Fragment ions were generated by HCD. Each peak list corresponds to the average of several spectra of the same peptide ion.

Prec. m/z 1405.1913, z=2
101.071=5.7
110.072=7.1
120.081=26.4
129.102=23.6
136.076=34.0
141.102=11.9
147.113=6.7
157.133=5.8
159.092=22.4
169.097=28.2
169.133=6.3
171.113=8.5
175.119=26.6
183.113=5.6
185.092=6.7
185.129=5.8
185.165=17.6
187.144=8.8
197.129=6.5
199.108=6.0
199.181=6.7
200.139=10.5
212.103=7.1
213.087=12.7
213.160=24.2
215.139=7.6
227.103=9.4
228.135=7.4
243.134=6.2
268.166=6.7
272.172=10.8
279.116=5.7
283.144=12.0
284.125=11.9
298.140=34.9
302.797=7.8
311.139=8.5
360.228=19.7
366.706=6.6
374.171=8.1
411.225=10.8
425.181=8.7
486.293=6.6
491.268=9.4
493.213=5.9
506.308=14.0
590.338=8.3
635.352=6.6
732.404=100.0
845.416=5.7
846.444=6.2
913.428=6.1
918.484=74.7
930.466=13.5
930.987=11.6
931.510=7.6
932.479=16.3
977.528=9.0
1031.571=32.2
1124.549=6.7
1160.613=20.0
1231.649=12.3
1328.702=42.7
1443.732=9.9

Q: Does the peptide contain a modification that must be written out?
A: Affirmative: oxidation on M4.

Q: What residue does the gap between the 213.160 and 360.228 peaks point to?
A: Gap 147.068: phenylalanine (F), residue mass 147.068.

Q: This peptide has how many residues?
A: Length: 25 residues.

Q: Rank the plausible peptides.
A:
- VLFM[+15.9949]VDGTTTDAVDPAEIWPEFIAR | 99%

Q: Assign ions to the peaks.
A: 732.404 -> y_6 | 918.484 -> y_7 | 1328.702 -> y_11 | 298.140 -> internal PAE | 1031.571 -> y_8 | 169.097 -> internal PA | 175.119 -> y_1 | 120.081 -> imm. F | 213.160 -> b_2 | 159.092 -> imm. W | 1160.613 -> y_9 | 360.228 -> b_3 | 185.165 -> a_2 | 506.308 -> y_4 | 213.087 -> internal DP | 1231.649 -> y_10 | 141.102 -> internal PA-CO | 284.125 -> internal DPA | 411.225 -> internal PAEI | 1443.732 -> y_12 | 227.103 -> internal PE | 171.113 -> internal AV | 374.171 -> internal PEF | 215.139 -> internal EI-CO | 185.092 -> internal DP-CO | 635.352 -> y_5 | 243.134 -> internal EI | 199.108 -> internal PE-CO | 185.129 -> internal IA | 157.133 -> internal IA-CO

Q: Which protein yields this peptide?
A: tRNA modification GTPase MnmE (mnmE, P25522), residues 299 to 323.

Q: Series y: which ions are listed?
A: y1, y4, y5, y6, y7, y8, y9, y10, y11 and y12.

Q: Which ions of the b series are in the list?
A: b2 and b3.

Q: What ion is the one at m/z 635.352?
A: m/z 635.352 = y_5; the last 5 residues (EFIAR), charge 1+.